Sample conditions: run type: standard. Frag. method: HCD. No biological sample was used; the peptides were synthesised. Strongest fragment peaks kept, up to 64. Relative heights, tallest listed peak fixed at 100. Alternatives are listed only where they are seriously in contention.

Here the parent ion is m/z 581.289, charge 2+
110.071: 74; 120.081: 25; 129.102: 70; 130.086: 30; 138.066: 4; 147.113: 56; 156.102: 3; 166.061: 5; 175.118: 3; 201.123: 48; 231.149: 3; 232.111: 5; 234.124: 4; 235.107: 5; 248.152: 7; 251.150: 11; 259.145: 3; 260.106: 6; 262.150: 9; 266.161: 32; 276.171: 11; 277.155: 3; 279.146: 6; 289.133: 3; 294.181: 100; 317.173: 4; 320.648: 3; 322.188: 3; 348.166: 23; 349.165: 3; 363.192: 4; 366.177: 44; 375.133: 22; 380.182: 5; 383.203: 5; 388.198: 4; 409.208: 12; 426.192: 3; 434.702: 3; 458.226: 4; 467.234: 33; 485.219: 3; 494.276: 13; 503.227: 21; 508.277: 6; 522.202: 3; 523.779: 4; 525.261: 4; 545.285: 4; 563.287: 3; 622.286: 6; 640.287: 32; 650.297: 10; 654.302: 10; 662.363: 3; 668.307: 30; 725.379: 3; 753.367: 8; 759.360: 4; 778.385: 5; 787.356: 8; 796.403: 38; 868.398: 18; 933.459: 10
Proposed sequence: DIHKC(+57.02)VDFK
Match probability: 99%
PTMs: carbamidomethylation on C5
Chemical formula: C51H80N14O15S
Theoretical neutral mass: 1160.5648 Da
Matched intensity: 85%
Bond coverage: 8 of 8
Neutral mass: 1160.563 Da
Identified fragments: 110.071 Imm-H, 120.081 Imm-F, 129.102 y1-H2O, 130.086 y1-NH3, 147.113 y1, 201.123 a2, 232.111 int C(+57.02)V-CO, 251.150 int IH, 260.106 int C(+57.02)V, 266.161 int HK, 276.171 y2-H2O, 277.155 y2-NH3, 289.133 int KC(+57.02), 294.181 y2, 348.166 b3-H2O, 366.177 b3, 375.133 int C(+57.02)VD, 388.198 int KC(+57.02)V, 409.208 y3, 426.192 b7-NH3 2+, 434.702 b7 2+, 458.226 y7-H2O 2+, 467.234 y7 2+, 494.276 b4, 503.227 int KC(+57.02)VD, 508.277 y4, 522.202 int C(+57.02)VDF, 523.779 y8 2+, 525.261 int HKC(+57.02)V, 650.297 y5-H2O, 654.302 b5, 668.307 y5, 725.379 a6, 753.367 b6, 778.385 y6-H2O, 796.403 y6, 868.398 b7, 933.459 y7